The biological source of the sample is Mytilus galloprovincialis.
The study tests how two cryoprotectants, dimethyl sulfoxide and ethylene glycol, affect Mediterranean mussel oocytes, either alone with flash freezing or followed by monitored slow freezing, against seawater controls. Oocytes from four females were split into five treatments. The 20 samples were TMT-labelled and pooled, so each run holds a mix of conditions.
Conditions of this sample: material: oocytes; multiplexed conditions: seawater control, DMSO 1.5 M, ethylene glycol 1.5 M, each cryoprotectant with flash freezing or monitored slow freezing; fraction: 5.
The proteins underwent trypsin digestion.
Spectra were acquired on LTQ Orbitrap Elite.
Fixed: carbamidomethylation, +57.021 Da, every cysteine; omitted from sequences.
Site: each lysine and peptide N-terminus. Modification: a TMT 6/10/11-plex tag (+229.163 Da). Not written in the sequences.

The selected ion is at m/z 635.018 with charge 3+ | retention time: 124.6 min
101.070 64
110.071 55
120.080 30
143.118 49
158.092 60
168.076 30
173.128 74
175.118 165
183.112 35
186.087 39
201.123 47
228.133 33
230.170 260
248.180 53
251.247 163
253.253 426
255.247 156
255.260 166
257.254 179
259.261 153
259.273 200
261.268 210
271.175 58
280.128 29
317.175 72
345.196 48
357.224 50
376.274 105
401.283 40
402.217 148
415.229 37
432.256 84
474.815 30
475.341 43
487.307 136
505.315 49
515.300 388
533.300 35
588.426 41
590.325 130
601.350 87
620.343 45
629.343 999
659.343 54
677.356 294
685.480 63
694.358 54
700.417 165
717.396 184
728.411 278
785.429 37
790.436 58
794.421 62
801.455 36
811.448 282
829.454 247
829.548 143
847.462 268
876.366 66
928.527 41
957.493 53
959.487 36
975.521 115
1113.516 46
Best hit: DGLNVTVQGISGTGSLR
Conf.: confident
Elemental formula: C77[13C]4H140N23[15N]O28 | Calculated monoisotopic mass: 1902.0373 Da | Bonds covered: 14 of 16 | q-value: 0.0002 | Protein: Aspartate aminotransferase (MGAL_10B071831, A0A8B6G9A0) | Position in protein: 121-137 | Protein's organism: Mytilus galloprovincialis
Assigned peaks: 101.07 immonium Q, 158.09 y1-NH3, 173.13 internal-VT-CO, 175.12 y1, 183.11 internal-VT-H2O, 186.09 internal-QG, 201.12 internal-VT, 228.13 internal-LN, 230.17 tag ion, 271.18 y2-NH3, 345.20 b1, 357.22 y3-H2O, 402.22 b2, 415.23 y4-NH3, 432.26 y4, 487.31 a3, 515.30 b3, 533.30 y5, 590.33 y6, 601.35 a4, 629.34 b4, 659.34 y7-H2O, 677.36 y7, 700.42 a5, 728.41 b5, 790.44 y8, 811.45 b6-H2O, 829.45 b6, 847.46 y9, 928.53 b7, 975.52 y10